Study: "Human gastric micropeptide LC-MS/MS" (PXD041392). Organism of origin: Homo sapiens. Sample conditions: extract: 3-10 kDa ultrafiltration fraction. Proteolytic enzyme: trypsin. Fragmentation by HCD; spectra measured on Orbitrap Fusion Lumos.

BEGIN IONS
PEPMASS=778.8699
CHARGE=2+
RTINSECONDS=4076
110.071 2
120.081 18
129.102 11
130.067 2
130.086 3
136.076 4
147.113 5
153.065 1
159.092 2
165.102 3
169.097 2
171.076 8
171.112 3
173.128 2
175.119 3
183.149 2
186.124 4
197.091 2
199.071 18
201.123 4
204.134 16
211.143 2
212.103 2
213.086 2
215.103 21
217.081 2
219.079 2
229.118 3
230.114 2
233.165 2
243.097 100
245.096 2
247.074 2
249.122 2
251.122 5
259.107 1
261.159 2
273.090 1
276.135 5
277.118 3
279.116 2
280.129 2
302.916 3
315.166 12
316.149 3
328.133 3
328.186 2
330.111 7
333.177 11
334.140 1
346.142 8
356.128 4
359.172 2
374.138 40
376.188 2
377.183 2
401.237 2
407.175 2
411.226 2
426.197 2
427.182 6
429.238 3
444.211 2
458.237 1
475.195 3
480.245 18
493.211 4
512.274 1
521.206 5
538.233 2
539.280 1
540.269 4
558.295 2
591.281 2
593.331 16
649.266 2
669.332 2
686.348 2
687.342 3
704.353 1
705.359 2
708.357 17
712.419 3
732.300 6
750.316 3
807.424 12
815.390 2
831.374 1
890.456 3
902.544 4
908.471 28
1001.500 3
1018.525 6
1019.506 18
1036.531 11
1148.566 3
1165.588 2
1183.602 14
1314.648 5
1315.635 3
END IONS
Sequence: [Delta:H(2)C(2)]-TDMFQTVDLFEGK (fairly high)
Mods: an acetaldehyde adduct on the N-terminus
Share of listed intensity explained: 78%
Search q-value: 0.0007
Source protein: Transgelin (TAGLN, Q01995)
Protein positions: 109-121
Organism: Homo sapiens
Precursor neutral mass: 1555.725 Da
Peak assignments: 243.10 [b(2)], 374.14 [b(3)], 908.47 [y(8)], 215.10 [a(2)], 1019.51 [y(9)-NH3], 480.25 [y(4)], 120.08 [imm(F)], 708.36 [y(6)], 593.33 [y(5)], 204.13 [y(2)], 1183.60 [y(10)], 807.42 [y(7)], 315.17 [y(3)-H2O], 129.10 [y(1)-H2O], 333.18 [y(3)], 1036.53 [y(9)], 346.14 [a(3)], 732.30 [b(6)-H2O], 1018.53 [y(9)-H2O], 276.14 [int. FQ], 147.11 [y(1)], 251.12 [int. MF-CO], 1314.65 [y(11)], 521.21 [b(4)], 493.21 [a(4)], 201.12 [int. TV], 186.12 [y(2)-H2O], 356.13 [b(3)-H2O], 429.24 [int. TVDL], 130.09 [y(1)-NH3], 316.15 [y(3)-NH3], 890.46 [y(8)-H2O], 229.12 [int. DL], 277.12 [int. FE], 750.32 [b(6)], 444.21 [int. QTVD], 377.18 [int. FQT], 376.19 [int. DLF], 212.10 [int. QT-H2O], 230.11 [int. QT], 279.12 [int. MF], 219.08 [int. DM-CO], 247.07 [int. DM], 1165.59 [y(10)-H2O], 359.17 [int. FQT-H2O], 261.16 [int. LF], 407.18 [int. MFQ], 233.17 [int. LF-CO], 649.27 [b(5)], 249.12 [int. FE-CO], 328.19 [int. VDL], 173.13 [int. TV-CO], 831.37 [b(7)-H2O], 334.14 [int. FEG], 259.11 [int. FE-H2O]